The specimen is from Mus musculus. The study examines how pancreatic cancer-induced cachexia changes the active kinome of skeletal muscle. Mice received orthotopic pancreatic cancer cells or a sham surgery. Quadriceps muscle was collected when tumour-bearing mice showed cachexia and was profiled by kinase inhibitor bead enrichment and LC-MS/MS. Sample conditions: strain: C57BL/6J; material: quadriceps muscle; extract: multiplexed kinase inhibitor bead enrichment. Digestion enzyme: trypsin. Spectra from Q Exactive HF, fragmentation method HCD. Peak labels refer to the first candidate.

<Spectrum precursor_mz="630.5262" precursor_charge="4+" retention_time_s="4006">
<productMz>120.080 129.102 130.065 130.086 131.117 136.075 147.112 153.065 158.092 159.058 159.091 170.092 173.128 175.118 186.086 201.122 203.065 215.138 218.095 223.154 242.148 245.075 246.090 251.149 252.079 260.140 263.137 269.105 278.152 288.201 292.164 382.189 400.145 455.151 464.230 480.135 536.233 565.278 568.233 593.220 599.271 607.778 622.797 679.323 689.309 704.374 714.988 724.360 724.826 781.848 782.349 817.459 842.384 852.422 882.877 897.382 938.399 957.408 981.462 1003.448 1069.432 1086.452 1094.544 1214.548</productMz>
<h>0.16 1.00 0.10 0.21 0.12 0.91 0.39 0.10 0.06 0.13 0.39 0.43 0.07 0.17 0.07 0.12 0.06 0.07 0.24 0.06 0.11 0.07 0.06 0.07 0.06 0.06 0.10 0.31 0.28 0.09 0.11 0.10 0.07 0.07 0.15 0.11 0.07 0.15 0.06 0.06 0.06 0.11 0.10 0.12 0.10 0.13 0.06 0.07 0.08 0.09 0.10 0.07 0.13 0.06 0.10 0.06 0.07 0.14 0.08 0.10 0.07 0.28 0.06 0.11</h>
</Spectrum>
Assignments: y1-18 (129.102) | immonium Y (136.075) | immonium W (159.091) | y1 (147.112) | internal MH (269.105) | y8 (1086.452) | y2 (278.152) | a2 (218.095) | y1-17 (130.086) | y4 (565.278) | y3 (464.230) | y6 (842.384) | y5 (679.323) | y9 (1214.548) | y9^2 (607.778) | internal IQ (242.148) | internal YK (292.164) | y14^2 (882.877) | internal MHI (382.189) | y16^2 (1003.448) | y10^2 (689.309) | y11^2 (724.826) | internal MMH (400.145) | internal YKED (536.233) | y15-17^2 (938.399) | internal HI (251.149) | internal ED (245.075) | internal NA (186.086) | y8-17 (1069.432) | b2 (246.090) | internal HI-28 (223.154) | y17^3 (714.988) | internal SD (203.065) | internal NA-28 (158.092) | y2-18 (260.140)
Match: NMMHIQSDNAYKEDYNTWMK
Conf.: 99%
Modified residues: none | Monoisotopic mass: 2518.0716 Da | Bonds covered: 14 of 19 | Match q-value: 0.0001 | Protein: Nebulin (Neb, A0A571BF58) | Species: Mus musculus | Precursor neutral mass: 2518.076 Da | Order taken from the database: N1-M2, I5-Q6, S7-N9, E13-D14